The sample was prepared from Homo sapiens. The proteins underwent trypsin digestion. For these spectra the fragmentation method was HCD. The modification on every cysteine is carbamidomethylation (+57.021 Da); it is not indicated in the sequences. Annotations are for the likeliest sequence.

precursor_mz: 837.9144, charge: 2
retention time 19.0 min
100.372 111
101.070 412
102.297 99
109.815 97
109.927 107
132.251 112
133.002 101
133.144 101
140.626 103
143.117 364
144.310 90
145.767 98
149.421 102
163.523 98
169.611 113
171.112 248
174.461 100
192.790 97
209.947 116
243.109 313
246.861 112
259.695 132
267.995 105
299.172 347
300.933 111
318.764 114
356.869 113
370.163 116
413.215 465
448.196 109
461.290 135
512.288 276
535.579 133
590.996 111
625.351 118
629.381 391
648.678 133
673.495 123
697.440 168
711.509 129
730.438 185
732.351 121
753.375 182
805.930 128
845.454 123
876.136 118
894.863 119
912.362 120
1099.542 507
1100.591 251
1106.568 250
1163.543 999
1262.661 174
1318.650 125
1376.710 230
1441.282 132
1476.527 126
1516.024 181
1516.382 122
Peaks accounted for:
y4+	461.29
y6+ +PA	629.38
y7+ +T	730.44
y8+ +D	845.45
y11+ +GNM[+15.9949]	1163.54
b2+ +AV	171.11
b3+ +Q	299.17
b4+ +N	413.22
b5+ +V	512.29
a2+	143.12
Q immonium	101.07
Leading candidate: AVQNVGNM[+15.9949]DTPASRAK (90%)
Modified residues: oxidation on M8
Calculated mass: 1673.8155 Da
Residues whose order the peaks leave open: A1-V2, G6-M8, P11-A12, S13-K16